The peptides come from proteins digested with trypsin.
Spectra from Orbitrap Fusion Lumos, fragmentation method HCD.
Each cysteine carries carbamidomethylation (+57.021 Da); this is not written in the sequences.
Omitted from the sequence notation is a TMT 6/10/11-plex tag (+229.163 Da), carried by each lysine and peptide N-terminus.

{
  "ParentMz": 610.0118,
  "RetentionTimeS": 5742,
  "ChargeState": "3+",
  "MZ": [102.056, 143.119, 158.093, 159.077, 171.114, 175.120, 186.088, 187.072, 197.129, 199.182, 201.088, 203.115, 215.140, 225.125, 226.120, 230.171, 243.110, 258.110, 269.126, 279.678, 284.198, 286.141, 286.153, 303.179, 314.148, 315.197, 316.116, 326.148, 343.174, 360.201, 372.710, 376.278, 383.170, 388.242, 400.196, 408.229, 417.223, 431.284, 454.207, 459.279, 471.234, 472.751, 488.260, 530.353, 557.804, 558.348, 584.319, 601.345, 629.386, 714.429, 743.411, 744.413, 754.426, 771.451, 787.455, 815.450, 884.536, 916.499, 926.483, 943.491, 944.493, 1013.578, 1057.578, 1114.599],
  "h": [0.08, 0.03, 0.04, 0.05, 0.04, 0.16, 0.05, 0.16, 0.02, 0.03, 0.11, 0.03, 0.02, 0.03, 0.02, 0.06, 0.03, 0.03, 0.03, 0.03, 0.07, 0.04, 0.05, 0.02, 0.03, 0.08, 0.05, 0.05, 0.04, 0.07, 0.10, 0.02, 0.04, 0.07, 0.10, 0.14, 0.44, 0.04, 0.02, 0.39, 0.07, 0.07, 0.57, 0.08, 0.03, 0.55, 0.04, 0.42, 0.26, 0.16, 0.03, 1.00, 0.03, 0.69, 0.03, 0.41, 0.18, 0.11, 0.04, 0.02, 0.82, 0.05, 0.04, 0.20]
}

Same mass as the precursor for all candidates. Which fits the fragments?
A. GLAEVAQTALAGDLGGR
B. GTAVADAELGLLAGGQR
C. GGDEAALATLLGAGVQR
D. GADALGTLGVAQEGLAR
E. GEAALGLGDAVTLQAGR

Answer: B (GTAVADAELGLLAGGQR).

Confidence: 99%
Fragment ions: 744.413 b(6)+, 944.493 b(8)+, 771.451 y(8)+, 488.260 y(5)+, 558.348 b(4)+, 417.223 y(4)+, 601.345 y(6)+, 815.450 b(7)+, 459.279 b(3)+, 629.386 b(5)+, 1114.599 b(10)+, 884.536 y(9)+, 187.072 int AD, 714.429 y(7)+, 175.120 y(1)+, 916.499 a(8)+, 201.088 int AE, 400.196 y(4)-NH3+, 530.353 a(4)+, 102.056 imm(E), 284.198 int LGL, 360.201 y(3)+, 388.242 b(2)+, 471.234 y(5)-NH3+, 230.171 tag ion, 1013.578 y(10)+, 286.153 y(2)-NH3+, 159.077 int AD-CO, 186.088 int GQ, 316.116 int DAE, 158.093 y(1)-NH3+, 431.284 a(3)+, 286.141 int VAD, 171.114 int AV, 926.483 b(8)-H2O+, 1057.578 b(9)+, 343.174 y(3)-NH3+, 584.319 y(6)-NH3+, 143.119 int AV-CO, 243.110 int GGQ, 754.426 y(8)-NH3+, 314.148 int AGGQ, 787.455 a(7)+, 258.110 int ADA, 303.179 y(2)+